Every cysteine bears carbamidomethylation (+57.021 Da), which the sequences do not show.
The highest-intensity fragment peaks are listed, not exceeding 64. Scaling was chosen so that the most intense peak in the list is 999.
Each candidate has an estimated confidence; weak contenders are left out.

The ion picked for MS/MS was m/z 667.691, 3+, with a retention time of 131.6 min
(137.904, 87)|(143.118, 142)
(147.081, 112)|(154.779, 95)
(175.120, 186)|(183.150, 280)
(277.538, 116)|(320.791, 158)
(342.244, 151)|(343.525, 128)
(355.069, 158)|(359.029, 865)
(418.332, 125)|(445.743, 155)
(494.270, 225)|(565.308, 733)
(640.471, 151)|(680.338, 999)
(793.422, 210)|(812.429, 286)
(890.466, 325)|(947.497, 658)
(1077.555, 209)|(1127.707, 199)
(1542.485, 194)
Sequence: LIQDVWGIEGPIDAAFTR (confidence 0.90)
Modifications: none | Formula: C92H141N23O27 | Calculated monoisotopic mass: 2000.0367 Da | Intensity explained: 54% | Cleavages seen: 8 of 17 | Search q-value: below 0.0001 | Species: Mus musculus
Peak labels: 175.120 [y1] | 445.743 [y8²⁺] | 494.270 [y4] | 565.308 [y5] | 680.338 [y6] | 793.422 [y7] | 812.429 [b7] | 890.466 [y8] | 947.497 [y9]

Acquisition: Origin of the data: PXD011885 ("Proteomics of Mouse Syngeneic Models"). The biological material was derived from Mus musculus. Sample details: strain: EL4; tumor type: T cell lymphoma; extract: membrane-enriched fraction. Enzyme used for proteolysis: trypsin. Instrument = Q Exactive; fragmentation = HCD.